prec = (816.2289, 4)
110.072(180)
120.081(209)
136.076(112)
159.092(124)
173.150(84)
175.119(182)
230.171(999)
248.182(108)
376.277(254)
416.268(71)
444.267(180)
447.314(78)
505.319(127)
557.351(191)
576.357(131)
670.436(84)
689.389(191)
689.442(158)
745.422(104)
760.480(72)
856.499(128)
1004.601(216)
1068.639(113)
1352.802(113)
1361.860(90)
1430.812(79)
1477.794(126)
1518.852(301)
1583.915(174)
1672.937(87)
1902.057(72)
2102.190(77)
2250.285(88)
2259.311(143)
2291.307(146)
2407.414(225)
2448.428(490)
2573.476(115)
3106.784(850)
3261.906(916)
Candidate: (tmt)-DVIIADC(cam)GK(tmt)IEVEK(tmt)PFAIAK(tmt)E
Estimated probability: 0.99
Modifications: a TMT 6/10/11-plex tag on the N-terminus, carbamidomethylation on C7, a TMT 6/10/11-plex tag on K9, a TMT 6/10/11-plex tag on K14 and a TMT 6/10/11-plex tag on K20
Chemical formula: C137[13C]16H253N29[15N]4O41S
Monoisotopic mass: 3260.8866 Da
Error: -0.0 ppm
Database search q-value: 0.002
Protein's organism: Homo sapiens
Observed mass: 3260.886 Da
Peak annotations: 120.08: imm. F, 230.17: whole tag, 416.27: a2+, 444.27: b2+, 505.32: y2+, 557.35: b3+, 576.36: y3+, 670.44: b4+, 689.44: y4+, 760.48: y5+, 856.50: b6+, 1004.60: y7+, 1361.86: y8+, 1430.81: b9+, 1672.94: b11+, 2573.48: b17+, 3261.91: p+

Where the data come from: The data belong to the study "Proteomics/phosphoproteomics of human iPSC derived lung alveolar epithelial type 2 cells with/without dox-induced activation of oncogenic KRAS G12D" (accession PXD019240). Species sampled: Homo sapiens. Enzymatic digestion was performed using trypsin. The measurements were made on Q Exactive HF-X. Processing: isotope clusters collapsed and converted to charge 1; other peaks left as measured.